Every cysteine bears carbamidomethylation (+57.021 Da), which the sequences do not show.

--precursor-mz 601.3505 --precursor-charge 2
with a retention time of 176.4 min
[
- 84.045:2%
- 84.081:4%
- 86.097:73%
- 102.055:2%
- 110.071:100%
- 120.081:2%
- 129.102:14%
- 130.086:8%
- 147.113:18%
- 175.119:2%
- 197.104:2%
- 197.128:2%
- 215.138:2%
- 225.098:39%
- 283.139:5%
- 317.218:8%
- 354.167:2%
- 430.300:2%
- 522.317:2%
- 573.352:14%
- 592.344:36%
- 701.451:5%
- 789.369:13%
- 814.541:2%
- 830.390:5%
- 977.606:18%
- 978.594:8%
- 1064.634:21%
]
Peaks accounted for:
147.113  y1 +K
317.218  y3 +GI
430.300  y4 +L
701.451  y7 +ASL
814.541  y8 +I
977.606  y9 +Y
1064.634  y10 +S
225.098  b2 +HS
129.102  y1-H2O
130.086  y1-NH3
197.104  a2
592.344  precursor-H2O²⁺
84.081  K-NH3 immonium
86.097  L/I immonium
110.071  H immonium
Proposed peptide: HSYIASLLGIK (confidence 0.99)
Elemental formula: C56H92N14O15
Precursor error: -0.2 ppm
Explained intensity: 85%
Backbone bonds with an ion: 7 of 10
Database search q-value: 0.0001
From protein: Sulfate adenylyltransferase subunit 1 (cysNC, Q88NA8)
Protein's organism: Pseudomonas putida

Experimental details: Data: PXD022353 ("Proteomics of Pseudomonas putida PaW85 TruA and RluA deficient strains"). The sample was prepared from Pseudomonas putida KT2440. The study asks how loss of the tRNA pseudouridine synthases TruA or RluA changes the proteome of Pseudomonas putida, in relation to an elevated mutation frequency. Wild-type, truA deletion and rluA deletion strains were grown in three independent cultures each to mid-log phase and compared by label-free whole-cell proteomics. Experimental condition: strain: PaW85 (KT2440 isogenic); material: whole cells; genotype: rluA deletion; medium: M9 glucose + casamino acids; time: mid-log phase. Digest: trypsin. The mass spectrometer used for acquisition was LTQ Orbitrap XL.